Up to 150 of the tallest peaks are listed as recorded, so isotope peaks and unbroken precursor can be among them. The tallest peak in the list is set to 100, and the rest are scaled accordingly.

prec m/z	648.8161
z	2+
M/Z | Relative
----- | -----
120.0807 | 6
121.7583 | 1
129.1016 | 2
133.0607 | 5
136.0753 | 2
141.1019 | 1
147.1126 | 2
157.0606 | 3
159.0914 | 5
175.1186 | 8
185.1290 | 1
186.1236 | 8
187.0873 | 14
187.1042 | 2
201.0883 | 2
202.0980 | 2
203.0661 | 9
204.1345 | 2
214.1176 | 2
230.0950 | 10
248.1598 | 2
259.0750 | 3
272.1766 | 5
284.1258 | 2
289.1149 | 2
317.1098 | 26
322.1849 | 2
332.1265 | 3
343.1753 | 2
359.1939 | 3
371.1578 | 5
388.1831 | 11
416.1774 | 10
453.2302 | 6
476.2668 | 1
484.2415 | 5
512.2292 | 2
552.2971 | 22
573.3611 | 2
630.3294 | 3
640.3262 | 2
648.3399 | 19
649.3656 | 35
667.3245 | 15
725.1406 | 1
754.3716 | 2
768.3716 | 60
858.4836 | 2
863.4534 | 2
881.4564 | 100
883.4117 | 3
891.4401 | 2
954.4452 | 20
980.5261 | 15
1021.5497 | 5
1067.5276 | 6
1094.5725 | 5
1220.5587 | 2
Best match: SDNVLTDVMFR
Probability: 0.99
Other candidates: none in contention
Modified residues: none
Elemental formula: C55H89N15O19S
Error: -0.3 ppm
Intensity explained: 62%
Backbone bonds with an ion: 9 of 10
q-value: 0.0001
Organism: Trichoplusia ni
Measured neutral mass: 1295.618 Da
Peak labels: 175.1186 = y1 | 322.1849 = y2 | 453.2302 = y3 | 552.2971 = y4 | 667.3245 = y5 | 768.3716 = y6 | 881.4564 = y7 | 980.5261 = y8 | 1094.5725 = y9 | 203.0661 = b2 | 317.1098 = b3 | 416.1774 = b4 | 863.4534 = y7-18 | 289.1149 = a3 | 388.1831 = a4 | 186.1236 = internal NV-28 | 214.1176 = internal NV | 120.0807 = immonium F

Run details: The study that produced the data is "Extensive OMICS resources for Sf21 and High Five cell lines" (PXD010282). The study's record names Spodoptera frugiperda and Trichoplusia ni. Sample details: strain: High Five; material: cells; extract: tryptic peptides, high pH reversed-phase prefractionated; method: MaxQuant Andromeda peak list, HCD FTMS. Proteolysis was carried out with trypsin. Fragment m/z values are singly charged equivalents where a charge could be assigned, and as recorded otherwise.